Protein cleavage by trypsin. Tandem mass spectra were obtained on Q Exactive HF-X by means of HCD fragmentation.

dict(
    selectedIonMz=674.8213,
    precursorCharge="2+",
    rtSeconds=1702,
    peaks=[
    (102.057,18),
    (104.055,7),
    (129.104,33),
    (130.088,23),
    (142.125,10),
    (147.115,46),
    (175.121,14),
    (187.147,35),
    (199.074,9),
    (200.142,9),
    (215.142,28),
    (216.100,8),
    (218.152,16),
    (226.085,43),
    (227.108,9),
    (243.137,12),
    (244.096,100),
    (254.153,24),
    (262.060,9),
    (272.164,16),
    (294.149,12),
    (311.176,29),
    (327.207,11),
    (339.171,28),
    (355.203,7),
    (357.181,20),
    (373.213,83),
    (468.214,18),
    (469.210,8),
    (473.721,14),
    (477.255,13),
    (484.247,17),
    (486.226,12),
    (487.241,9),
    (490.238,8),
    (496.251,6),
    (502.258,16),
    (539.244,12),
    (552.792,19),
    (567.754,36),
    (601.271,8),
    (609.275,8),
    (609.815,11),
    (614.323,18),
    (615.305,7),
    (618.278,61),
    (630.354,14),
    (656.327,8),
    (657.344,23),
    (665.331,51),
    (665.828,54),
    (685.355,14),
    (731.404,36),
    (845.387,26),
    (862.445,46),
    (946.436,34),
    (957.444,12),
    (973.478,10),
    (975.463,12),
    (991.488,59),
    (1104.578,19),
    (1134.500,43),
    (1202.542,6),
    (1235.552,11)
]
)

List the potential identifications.
ITGMTC(cam)AHC(cam)VAK
Confidence in the match: 99%

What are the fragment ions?
ion	m/z
immonium M	104.06
y1-H2O	129.10
y1-NH3	130.09
y1	147.12
a2	187.15
y2-H2O	200.14
b2	215.14
y2	218.15
b3-H2O	254.15
b3	272.16
y8 2+	473.72
y4	477.26
y9 2+	539.24
y10 2+	567.75
y11-H2O 2+	609.28
y11 2+	618.28
y6	685.36
y7	845.39
y8	946.44
y10	1134.50
y11	1235.55
Probably co-isolated: ENIEMTKEPEK/2 at m/z 674.34, with b2 244.10, b3 357.18, y3 373.21, b4 486.23, y4 502.26, y5 630.35, y6 731.40, y7 862.45, b8 975.46, y8 991.49, y9 1104.58